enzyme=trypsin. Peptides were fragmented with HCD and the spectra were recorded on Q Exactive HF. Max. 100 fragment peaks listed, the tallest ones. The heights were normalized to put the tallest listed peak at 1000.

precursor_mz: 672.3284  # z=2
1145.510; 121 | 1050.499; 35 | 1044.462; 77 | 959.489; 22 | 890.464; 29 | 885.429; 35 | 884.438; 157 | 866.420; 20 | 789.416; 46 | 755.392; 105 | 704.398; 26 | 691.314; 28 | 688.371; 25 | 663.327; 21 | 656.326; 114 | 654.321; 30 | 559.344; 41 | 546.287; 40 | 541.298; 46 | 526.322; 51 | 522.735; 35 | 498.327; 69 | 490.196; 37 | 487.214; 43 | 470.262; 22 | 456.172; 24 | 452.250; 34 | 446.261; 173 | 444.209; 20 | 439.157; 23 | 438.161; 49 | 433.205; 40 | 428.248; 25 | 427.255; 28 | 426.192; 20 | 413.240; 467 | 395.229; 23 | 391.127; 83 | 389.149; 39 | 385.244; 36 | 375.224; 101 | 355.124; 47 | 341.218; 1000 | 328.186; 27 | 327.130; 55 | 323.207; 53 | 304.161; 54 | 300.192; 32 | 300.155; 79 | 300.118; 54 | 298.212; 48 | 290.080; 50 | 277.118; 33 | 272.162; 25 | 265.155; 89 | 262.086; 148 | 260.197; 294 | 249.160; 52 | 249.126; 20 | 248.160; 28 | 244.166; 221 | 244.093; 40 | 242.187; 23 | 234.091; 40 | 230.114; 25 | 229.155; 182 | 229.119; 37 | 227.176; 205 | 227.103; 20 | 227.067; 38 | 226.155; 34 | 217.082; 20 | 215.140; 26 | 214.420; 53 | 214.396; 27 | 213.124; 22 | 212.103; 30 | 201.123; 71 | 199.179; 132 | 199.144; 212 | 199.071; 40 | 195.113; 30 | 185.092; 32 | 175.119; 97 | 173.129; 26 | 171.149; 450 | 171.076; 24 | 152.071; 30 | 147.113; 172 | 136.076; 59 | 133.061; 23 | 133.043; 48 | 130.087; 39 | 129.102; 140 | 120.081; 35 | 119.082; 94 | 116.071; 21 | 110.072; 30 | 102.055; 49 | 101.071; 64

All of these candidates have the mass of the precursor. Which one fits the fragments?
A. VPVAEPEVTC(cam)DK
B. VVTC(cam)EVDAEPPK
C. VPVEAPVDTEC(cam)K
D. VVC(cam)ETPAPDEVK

VVTC(cam)EVDAEPPK, candidate B.

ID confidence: very high, 99%
Matched peaks:
ion	m/z
E immonium	102.055
y1-H2O	129.102
y1-NH3	130.087
C(cam) immonium	133.043
y1	147.113
a2	171.149
b2	199.144
y2-H2O	226.155
y2	244.166
b3	300.192
y3-H2O	323.207
y3	341.218
C(cam)EV internal	389.149
TC(cam)E internal	391.127
y4-H2O	452.250
y4	470.262
VTC(cam)E internal	490.196
y9^2	522.735
y5	541.298
y6	656.326
p-H2O^2	663.327
y7	755.392
y8-H2O	866.420
y8	884.438
y9	1044.462
y10	1145.510